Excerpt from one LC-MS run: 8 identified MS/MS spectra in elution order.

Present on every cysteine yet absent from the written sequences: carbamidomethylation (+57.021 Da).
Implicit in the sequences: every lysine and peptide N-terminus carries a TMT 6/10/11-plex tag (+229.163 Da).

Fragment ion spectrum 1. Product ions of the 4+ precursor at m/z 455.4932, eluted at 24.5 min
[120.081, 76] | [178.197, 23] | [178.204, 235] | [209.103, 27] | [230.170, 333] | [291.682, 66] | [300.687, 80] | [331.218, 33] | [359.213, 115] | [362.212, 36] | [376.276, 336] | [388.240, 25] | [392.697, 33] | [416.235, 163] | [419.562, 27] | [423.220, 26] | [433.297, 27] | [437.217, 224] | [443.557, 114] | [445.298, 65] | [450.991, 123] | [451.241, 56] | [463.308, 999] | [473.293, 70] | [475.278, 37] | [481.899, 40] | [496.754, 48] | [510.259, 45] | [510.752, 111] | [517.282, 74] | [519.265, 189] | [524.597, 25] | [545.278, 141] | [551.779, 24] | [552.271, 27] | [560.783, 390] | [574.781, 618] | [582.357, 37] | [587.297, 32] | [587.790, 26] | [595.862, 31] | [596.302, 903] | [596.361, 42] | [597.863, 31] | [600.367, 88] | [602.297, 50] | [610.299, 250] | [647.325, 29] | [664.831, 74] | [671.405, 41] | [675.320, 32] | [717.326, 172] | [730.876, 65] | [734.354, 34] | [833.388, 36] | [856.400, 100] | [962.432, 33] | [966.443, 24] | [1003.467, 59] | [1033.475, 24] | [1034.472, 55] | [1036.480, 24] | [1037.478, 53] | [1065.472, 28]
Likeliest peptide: EGEGDRFQAHSK
Estimated probability: 0.99
Next best: -
Mods: only the fixed ones
Formula: C72[13C]8H125N21[15N]2O25
Precursor error: +0.6 ppm
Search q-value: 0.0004
Order not shown by the fragments: none
Ions assigned:
376.276  y1
463.308  y2
600.367  y3
300.687  y3²⁺
671.405  y4
730.876  y11²⁺
359.213  b1
416.235  b2
545.278  b3
602.297  b4
717.326  b5
437.217  b6²⁺
510.752  b7²⁺
574.781  b8²⁺
610.299  b9²⁺
481.899  b11³⁺
445.298  y2-H2O
582.357  y3-H2O
291.682  y3-H2O²⁺
856.400  b6-NH3
1003.467  b7-NH3
331.218  a1
388.240  a2
517.282  a3
450.991  parent-H2O⁴⁺
451.241  parent-NH3⁴⁺
209.103  int AH
120.081  immonium F
230.170  cleaved tag

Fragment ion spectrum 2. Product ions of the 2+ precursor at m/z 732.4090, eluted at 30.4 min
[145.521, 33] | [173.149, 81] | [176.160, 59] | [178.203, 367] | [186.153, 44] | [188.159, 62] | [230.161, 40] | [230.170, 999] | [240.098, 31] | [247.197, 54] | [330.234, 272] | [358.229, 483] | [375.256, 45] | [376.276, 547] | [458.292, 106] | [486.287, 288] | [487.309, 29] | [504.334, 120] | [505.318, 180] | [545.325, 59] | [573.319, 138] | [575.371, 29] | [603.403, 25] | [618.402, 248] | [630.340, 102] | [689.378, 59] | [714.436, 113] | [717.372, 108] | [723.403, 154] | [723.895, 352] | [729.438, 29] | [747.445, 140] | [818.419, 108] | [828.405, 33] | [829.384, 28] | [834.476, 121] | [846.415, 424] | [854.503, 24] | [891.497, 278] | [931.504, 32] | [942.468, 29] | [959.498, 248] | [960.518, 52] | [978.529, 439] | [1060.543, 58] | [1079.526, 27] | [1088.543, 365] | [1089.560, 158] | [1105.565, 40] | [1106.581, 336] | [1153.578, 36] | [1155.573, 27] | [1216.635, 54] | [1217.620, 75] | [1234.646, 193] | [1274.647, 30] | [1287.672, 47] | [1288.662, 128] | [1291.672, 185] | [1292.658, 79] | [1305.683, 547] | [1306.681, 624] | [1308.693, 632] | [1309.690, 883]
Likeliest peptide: QQSGSELEK
Estimated probability: 0.99
Next best: -
Mods: only the fixed ones
Formula: C56[13C]8H108N14[15N]2O22
Precursor error: +0.1 ppm
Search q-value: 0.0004
Order not shown by the fragments: none
Ions assigned:
376.276  y1
505.318  y2
618.402  y3
747.445  y4
834.476  y5
891.497  y6
978.529  y7
1106.581  y8
358.229  b1
486.287  b2
573.319  b3
630.340  b4
717.372  b5
846.415  b6
959.498  b7
1088.543  b8
487.309  y2-H2O
729.438  y4-H2O
960.518  y7-H2O
1089.560  y8-NH3
828.405  b6-H2O
829.384  b6-NH3
942.468  b7-NH3
330.234  a1
458.292  a2
545.325  a3
689.378  a5
818.419  a6
931.504  a7
1060.543  a8
723.403  parent-H2O²⁺
723.895  parent-NH3²⁺
230.170  cleaved tag

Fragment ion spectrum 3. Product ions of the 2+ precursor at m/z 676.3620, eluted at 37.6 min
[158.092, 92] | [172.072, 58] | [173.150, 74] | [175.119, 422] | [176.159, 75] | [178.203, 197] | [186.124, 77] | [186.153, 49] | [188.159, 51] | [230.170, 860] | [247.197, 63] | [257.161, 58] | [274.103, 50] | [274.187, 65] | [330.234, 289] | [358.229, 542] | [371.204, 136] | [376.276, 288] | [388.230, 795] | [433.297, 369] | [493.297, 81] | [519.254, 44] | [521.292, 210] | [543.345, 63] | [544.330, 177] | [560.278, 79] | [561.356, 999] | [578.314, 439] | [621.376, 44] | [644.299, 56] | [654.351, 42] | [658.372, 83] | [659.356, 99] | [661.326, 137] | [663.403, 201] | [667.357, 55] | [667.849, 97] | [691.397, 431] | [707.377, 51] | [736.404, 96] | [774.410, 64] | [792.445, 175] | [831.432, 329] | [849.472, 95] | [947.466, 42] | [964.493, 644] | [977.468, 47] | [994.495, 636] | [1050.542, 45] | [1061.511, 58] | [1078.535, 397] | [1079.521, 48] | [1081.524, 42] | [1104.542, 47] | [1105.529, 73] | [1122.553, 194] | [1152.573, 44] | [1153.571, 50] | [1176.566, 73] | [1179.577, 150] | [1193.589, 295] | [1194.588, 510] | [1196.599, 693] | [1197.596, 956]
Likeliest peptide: QYGITGDNVR
Estimated probability: 0.99
Next best: -
Mods: only the fixed ones
Formula: C55[13C]4H95N16[15N]O19
Precursor error: -0.0 ppm
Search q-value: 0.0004
Order not shown by the fragments: none
Ions assigned:
175.119  y1
274.187  y2
388.230  y3
560.278  y5
661.326  y6
774.410  y7
831.432  y8
994.495  y9
358.229  b1
521.292  b2
578.314  b3
691.397  b4
792.445  b5
849.472  b6
964.493  b7
1078.535  b8
158.092  y1-NH3
257.161  y2-NH3
371.204  y3-NH3
644.299  y6-NH3
977.468  y9-NH3
947.466  b7-NH3
1061.511  b8-NH3
330.234  a1
493.297  a2
663.403  a4
1050.542  a8
667.357  parent-H2O²⁺
667.849  parent-NH3²⁺
274.103  int TGD
230.170  cleaved tag

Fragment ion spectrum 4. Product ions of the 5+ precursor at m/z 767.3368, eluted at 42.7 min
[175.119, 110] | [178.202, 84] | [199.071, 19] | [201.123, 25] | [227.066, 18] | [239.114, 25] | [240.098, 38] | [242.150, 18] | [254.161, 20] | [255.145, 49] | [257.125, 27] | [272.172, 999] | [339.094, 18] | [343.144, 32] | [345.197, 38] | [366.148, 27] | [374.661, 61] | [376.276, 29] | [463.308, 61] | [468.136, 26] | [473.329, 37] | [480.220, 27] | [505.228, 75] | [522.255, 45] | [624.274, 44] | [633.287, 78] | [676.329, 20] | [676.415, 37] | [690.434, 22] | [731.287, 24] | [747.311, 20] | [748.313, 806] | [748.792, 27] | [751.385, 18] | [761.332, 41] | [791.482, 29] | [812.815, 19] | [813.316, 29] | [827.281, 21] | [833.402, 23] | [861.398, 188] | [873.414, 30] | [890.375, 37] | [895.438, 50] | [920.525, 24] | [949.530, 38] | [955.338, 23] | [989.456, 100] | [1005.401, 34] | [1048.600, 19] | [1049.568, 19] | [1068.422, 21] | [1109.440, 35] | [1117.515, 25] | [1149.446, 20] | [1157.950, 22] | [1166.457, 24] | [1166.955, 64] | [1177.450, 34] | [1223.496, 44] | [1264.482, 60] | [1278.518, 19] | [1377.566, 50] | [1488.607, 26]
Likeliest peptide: DCQDIQQLDSEENDHQLSGDDEHGSHVQDPR
Estimated probability: 0.90
Next best: -
Mods: only the fixed ones
Formula: C150[13C]4H235N48[15N]O64S
Precursor error: +0.3 ppm
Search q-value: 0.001
Order not shown by the fragments: L8-H23, G24-S25, H26-D29
Ions assigned:
175.119  y1
272.172  y2
751.385  y6
895.438  y8
345.197  b1
505.228  b2
633.287  b3
748.313  b4
861.398  b5
989.456  b6
1117.515  b7
254.161  y2-H2O
255.145  y2-NH3
731.287  b4-NH3
833.402  a5
201.123  int LS
242.150  int IQ
257.125  int QQ
480.220  int HVQD

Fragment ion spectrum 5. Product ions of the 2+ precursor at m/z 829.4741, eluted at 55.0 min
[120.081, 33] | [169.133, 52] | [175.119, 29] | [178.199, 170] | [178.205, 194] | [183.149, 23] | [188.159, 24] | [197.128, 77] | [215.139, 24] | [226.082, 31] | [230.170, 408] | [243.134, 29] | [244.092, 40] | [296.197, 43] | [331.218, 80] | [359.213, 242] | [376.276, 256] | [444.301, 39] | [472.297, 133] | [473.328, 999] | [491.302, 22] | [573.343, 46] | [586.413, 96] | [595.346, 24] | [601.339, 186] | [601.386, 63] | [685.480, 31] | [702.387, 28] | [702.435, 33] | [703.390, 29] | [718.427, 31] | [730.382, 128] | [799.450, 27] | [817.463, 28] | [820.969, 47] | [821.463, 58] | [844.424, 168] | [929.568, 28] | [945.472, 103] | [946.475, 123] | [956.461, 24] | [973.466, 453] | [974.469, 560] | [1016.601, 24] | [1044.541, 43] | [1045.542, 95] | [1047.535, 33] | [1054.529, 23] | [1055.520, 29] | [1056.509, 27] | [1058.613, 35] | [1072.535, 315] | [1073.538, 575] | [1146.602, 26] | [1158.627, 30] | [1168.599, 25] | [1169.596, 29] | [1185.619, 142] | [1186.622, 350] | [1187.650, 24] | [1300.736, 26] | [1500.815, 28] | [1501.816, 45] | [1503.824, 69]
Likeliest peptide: ELEENEVIPK
Estimated probability: 0.99
Next best: -
Mods: only the fixed ones
Formula: C68[13C]8H126N14[15N]2O24
Precursor error: -0.2 ppm
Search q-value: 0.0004
Order not shown by the fragments: none
Ions assigned:
376.276  y1
473.328  y2
586.413  y3
685.480  y4
359.213  b1
472.297  b2
601.339  b3
730.382  b4
844.424  b5
973.466  b6
1072.535  b7
1185.619  b8
1054.529  b7-H2O
1168.599  b8-NH3
331.218  a1
444.301  a2
573.343  a3
702.387  a4
945.472  a6
1044.541  a7
215.139  int LE-CO
226.082  int EN-H2O
243.134  int LE
244.092  int EN
230.170  cleaved tag
946.475  a6 13C
1169.596  b8-NH3 13C

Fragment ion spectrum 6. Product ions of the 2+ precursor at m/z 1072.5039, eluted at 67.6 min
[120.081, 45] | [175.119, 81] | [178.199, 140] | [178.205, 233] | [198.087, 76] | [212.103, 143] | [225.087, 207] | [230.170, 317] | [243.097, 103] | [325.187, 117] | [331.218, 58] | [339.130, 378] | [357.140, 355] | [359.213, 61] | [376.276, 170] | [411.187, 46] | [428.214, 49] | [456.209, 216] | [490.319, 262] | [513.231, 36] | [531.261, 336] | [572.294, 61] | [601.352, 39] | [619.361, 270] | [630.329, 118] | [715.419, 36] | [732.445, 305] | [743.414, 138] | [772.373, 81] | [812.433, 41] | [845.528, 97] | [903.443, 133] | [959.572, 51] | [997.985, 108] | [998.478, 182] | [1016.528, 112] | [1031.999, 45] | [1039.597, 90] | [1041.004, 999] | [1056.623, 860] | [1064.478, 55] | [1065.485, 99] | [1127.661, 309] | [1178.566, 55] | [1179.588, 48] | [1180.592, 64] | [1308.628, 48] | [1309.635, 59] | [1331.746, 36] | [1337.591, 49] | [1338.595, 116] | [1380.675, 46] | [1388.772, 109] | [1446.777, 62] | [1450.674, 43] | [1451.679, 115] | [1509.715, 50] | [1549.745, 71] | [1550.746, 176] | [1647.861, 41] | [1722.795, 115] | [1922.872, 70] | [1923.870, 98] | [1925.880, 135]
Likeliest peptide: EGDVLCIYEAEM[+15.9949]QWR
Estimated probability: 0.90
Next best: -
Mods: oxidation on M12
Formula: C90[13C]4H143N22[15N]O30S2
Precursor error: +0.7 ppm
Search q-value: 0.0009
Order not shown by the fragments: G2-D3, A10-W14
Ions assigned:
175.119  y1
359.213  b1
531.261  b3
630.329  b4
743.414  b5
903.443  b6
1016.528  b7
1179.588  b8
1308.628  b9
572.294  y4-CH4SO
772.373  y6-CH4SO
1064.478  y8-CH4SO
1337.591  y10-CH4SO
1450.674  y11-CH4SO
1549.745  y12-CH4SO
331.218  a1
715.419  a5
230.170  cleaved tag
1180.592  b8 13C
1309.635  b9 13C

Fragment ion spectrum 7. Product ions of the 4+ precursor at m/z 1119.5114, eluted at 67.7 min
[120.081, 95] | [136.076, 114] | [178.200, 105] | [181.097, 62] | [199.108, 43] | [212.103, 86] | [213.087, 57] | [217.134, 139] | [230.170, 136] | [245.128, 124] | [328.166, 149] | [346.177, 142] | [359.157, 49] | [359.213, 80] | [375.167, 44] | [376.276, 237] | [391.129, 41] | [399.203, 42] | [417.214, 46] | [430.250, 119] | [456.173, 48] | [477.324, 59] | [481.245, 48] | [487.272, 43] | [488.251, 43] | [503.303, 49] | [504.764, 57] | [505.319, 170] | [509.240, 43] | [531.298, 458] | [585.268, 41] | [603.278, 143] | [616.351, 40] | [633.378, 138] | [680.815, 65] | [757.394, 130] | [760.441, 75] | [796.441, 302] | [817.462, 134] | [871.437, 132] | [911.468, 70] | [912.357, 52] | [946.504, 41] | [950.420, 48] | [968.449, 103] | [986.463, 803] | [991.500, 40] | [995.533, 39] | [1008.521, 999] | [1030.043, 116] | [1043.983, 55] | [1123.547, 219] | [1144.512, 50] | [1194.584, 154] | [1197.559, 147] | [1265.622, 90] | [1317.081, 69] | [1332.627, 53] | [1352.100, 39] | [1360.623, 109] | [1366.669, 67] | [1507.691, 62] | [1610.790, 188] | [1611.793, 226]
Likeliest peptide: EATPENDPNYFM[+15.9949]NEPTFYTSDGVPFTAADPDYQEK
Estimated probability: 0.99
Next best: -
Mods: oxidation on M12
Formula: C194[13C]8H286N42[15N]2O69S
Precursor error: +0.3 ppm
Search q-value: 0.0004
Order not shown by the fragments: P4-E5, P8-N9, M12-V23, P24-F25
Ions assigned:
376.276  y1
505.319  y2
633.378  y3
796.441  y4
911.468  y5
1008.521  y6
504.764  y6²⁺
1123.547  y7
1194.584  y8
1265.622  y9
1366.669  y10
1610.790  y12
359.213  b1
430.250  b2
531.298  b3
757.394  b5
871.437  b6
986.463  b7
1197.559  b9
1360.623  b10
1507.691  b11
616.351  y3-NH3
991.500  y6-NH3
968.449  b7-H2O
503.303  a3
1332.627  a10
181.097  int TP-H2O
199.108  int TP
212.103  int PN
213.087  int DP
217.134  int PF-CO
245.128  int PF
328.166  int PTF-H2O
346.177  int PTF
359.157  int SDGV
375.167  int PNY
391.129  int M[+15.9949]NE
417.214  int PFTA
456.173  int PEND
488.251  int PFTAA
509.240  int PTFY
603.278  int PFTAAD
120.081  immonium F
136.076  immonium Y
230.170  cleaved tag
1611.793  y12 13C

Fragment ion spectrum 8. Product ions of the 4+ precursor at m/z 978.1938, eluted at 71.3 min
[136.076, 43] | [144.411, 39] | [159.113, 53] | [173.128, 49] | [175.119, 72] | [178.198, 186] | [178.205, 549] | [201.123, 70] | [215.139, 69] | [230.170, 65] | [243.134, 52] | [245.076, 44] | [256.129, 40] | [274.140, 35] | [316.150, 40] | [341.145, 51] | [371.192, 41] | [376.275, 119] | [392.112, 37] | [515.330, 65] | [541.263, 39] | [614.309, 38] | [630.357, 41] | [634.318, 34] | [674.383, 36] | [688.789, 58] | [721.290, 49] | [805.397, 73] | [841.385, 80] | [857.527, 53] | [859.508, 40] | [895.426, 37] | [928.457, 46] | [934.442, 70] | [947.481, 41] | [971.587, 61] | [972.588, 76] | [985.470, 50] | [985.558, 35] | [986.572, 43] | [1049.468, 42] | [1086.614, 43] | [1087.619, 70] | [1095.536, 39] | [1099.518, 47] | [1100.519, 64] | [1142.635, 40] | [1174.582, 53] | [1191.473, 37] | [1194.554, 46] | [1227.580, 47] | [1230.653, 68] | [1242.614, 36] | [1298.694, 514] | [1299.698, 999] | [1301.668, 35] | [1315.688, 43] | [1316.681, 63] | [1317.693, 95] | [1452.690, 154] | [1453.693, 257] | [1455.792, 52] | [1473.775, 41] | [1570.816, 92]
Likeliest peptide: ALM[+15.9949]DEEDM[+15.9949]EDVVDADEYLIPQQGFFNSPSTSR
Estimated probability: 0.90
Next best: -
Mods: oxidation on M3 and oxidation on M8
Formula: C164[13C]4H254N39[15N]O63S2
Precursor error: +0.3 ppm
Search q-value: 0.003
Order not shown by the fragments: A1-E5, M8-I19, P20-Q21, G23-F24, F25-N26, S27-S31
Ions assigned:
175.119  y1
634.318  y6
895.426  y8
1099.518  y10
1227.580  y11
1452.690  y13
805.397  b5
934.442  b6
1049.468  b7
541.263  y10-H2O²⁺
985.470  b7-CH4SO
136.076  immonium Y
230.170  cleaved tag
1100.519  y10 13C
1453.693  y13 13C

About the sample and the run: The sample was sourced from Mus musculus. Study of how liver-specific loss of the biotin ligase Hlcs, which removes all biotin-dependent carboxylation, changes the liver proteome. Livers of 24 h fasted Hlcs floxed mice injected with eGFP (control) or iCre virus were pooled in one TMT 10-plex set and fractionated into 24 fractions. Sample details: run type: fraction series; material: liver; genotype: Hlcs floxed; time: 24 h fasted; tmt mix: eGFP-injected control and iCre-injected Hlcs liver knockout; fraction: 21. Proteins were digested with trypsin. Measured on Orbitrap Fusion Lumos (HCD).